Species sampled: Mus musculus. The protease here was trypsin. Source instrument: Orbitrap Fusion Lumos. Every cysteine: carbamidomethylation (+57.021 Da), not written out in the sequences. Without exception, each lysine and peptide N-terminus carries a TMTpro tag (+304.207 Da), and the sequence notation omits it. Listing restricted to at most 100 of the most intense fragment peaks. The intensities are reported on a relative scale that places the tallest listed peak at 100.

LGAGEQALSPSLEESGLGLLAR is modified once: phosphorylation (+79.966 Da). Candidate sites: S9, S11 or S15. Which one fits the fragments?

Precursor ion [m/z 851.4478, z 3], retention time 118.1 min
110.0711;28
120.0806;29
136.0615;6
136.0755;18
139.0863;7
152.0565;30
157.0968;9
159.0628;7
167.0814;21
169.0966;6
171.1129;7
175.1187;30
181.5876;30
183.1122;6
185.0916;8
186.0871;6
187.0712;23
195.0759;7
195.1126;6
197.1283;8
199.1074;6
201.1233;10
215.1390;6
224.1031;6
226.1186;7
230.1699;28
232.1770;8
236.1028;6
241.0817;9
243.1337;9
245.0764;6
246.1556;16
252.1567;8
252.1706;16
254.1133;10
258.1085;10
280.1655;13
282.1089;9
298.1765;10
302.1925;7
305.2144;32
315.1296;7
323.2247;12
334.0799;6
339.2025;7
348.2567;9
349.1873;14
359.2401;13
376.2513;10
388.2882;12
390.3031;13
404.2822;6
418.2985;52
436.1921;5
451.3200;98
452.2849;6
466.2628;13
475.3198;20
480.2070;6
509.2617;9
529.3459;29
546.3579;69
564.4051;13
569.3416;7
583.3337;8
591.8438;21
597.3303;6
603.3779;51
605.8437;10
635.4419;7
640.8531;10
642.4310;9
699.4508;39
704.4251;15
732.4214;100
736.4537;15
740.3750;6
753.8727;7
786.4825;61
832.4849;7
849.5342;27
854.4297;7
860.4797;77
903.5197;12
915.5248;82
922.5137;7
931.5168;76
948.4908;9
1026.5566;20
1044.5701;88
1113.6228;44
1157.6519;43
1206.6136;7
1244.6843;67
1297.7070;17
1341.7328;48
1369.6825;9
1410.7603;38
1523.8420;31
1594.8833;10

S9 is the modified position, so the peptide reads LGAGEQALS(+79.97)PSLEESGLGLLAR. There is a fit between y12 at 1244.6843 and y13 at 1341.7328 and S9, and none between y12 at 1244.6843 and y13 at 1341.7328 and S11. It is S9, and not S15, that fits y9 at 915.5248, y10 at 1044.5701 and y12 at 1244.6843.

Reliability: almost certain, 99%
Interpreted peaks: 157.10 is internal-PS-CO, 167.08 is internal-PS-H2O, 171.11 is internal-GL, 175.12 is y1, 183.11 is internal-SL-H2O, 185.09 is internal-PS, 186.09 is internal-GAG, 187.07 is internal-GE, 201.12 is internal-SL, 215.14 is internal-LE-CO, 243.13 is internal-LE, 246.16 is y2, 258.11 is internal-EQ, 280.17 is internal-PSL-H2O, 298.18 is internal-PSL, 305.21 is cleaved tag, 315.13 is internal-GEQ, 359.24 is y3, 390.30 is a1, 418.30 is b1, 475.32 is b2, 529.35 is y5, 546.36 is b3, 603.38 is b4, 642.43 is y6, 699.45 is y7, 704.43 is a5, 732.42 is b5, 786.48 is y8, 832.48 is a6, 860.48 is b6, 903.52 is a7, 915.52 is y9, 931.52 is b7, 1026.56 is y10-H2O, 1044.57 is y10, 1113.62 is b9-H3PO4, 1157.65 is y11, 1244.68 is y12, 1297.71 is b11-H3PO4, 1341.73 is y13, 1410.76 is y14-H3PO4, 1523.84 is y15-H3PO4, 1594.88 is y16-H3PO4